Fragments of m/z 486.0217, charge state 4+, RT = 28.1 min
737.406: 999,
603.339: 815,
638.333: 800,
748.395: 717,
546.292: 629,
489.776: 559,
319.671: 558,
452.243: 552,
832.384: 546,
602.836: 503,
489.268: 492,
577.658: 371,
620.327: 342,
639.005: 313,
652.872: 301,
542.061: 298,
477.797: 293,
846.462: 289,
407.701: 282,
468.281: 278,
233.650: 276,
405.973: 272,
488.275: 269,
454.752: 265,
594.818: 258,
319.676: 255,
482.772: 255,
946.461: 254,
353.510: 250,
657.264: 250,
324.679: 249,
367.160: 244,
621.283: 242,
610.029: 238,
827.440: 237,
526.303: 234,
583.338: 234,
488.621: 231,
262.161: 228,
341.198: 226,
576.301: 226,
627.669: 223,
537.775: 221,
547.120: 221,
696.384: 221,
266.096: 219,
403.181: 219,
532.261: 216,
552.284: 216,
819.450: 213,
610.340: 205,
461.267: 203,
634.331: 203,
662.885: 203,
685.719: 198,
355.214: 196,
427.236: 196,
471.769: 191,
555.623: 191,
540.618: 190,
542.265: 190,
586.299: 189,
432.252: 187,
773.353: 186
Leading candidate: GHRTVSVLNGGFRNWLK, strong, 90%
Molecular formula: C87H137N29O22 | Theoretical neutral mass: 1940.0493 Da | Error: +4.3 ppm | From protein: Thiosulfate sulfurtransferase (Tst, P52196) | Protein's organism: Mus musculus | Residues the ladder does not order: H2-T4, V5-S6, F12-N14, W15-K17
Interpreted peaks:
| m/z | ion |
|---|---|
| 319.67 | b6++ |
| 432.25 | y6++ |
| 452.24 | b4+ |
| 471.77 | y16++++ |
| 482.77 | b9++ |
| 489.27 | y8++ |
| 537.78 | y9-NH3++ |
| 546.29 | y9++ |
| 602.84 | y10++ |
| 610.34 | a6+ |
| 620.33 | b6-H2O+ |
| 638.33 | b6+ |
| 737.41 | b7+ |
| 748.40 | b14++ |
| 846.46 | y6-NH3+ |

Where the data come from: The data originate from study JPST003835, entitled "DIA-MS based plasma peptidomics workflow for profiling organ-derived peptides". Derived from Mus musculus. Conditions of this sample: material: liver; extract: endogenous peptide extract. Which protease was used? None; the peptides were measured undigested. Spectra were acquired on timsTOF HT.